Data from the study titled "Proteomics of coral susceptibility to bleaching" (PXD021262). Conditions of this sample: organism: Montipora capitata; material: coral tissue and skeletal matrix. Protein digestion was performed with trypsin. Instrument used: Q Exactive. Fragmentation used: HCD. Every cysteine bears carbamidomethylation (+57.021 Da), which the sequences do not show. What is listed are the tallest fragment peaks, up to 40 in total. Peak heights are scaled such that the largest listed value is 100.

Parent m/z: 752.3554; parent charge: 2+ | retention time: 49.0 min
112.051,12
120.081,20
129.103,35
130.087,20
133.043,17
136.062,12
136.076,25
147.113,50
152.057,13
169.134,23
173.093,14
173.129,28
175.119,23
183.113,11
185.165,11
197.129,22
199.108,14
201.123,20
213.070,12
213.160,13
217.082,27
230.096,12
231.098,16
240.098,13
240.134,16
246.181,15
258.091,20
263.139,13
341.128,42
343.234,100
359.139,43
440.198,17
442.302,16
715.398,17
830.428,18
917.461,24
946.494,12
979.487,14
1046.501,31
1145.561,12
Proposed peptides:
1. CPTVESN[Deamidated]GSEVPVK - 99%
Mods: deamidation on N7
Bond coverage: 10 of 13
Order taken from the database: C1-P2, G8-E10
Labelled peaks: 147.11: y1, 246.18: y2, 343.23: y3, 442.30: y4, 715.40: y7, 830.43: y8, 917.46: y9, 1046.50: y10, 1145.56: y11, 258.09: b2, 359.14: b3, 129.10: y1-H2O, 130.09: y1-NH3, 341.13: b3-H2O, 440.20: b4-H2O, 133.04: a1, 230.10: a2, 169.13: int(VP-CO), 173.13: int(TV-CO), 183.11: int(TV-H2O), 197.13: int(VP), 199.11: int(PT), 201.12: int(TV), 217.08: int(ES)